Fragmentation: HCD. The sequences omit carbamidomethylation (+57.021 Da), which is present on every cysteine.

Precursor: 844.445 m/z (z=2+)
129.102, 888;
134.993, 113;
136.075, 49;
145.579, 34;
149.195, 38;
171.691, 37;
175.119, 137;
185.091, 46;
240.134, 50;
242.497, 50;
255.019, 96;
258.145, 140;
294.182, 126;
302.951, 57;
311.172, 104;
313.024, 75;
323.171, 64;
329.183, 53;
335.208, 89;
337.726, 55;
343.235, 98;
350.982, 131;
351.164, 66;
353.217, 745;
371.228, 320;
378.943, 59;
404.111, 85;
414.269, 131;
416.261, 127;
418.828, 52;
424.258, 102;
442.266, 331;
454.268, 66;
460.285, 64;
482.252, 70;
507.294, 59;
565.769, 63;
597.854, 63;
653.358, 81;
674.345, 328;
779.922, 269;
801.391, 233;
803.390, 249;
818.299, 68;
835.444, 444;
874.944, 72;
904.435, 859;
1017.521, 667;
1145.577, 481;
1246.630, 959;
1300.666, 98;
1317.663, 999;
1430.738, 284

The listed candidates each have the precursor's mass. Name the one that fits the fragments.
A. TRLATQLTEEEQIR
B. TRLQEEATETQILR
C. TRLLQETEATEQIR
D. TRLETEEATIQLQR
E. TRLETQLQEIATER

Option: A; peptide: TRLATQLTEEEQIR. b and y ion matches: 10 for A, 3 for B, 4 for C, 4 for D and 3 for E.

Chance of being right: 90%
Identified fragments: y1 175.119, y3 416.261, y5 674.345, y6 803.390, y7 904.435, y8 1017.521, y9 1145.577, y10 1246.630, y11 1317.663, y12 1430.738, prec-18^2 835.444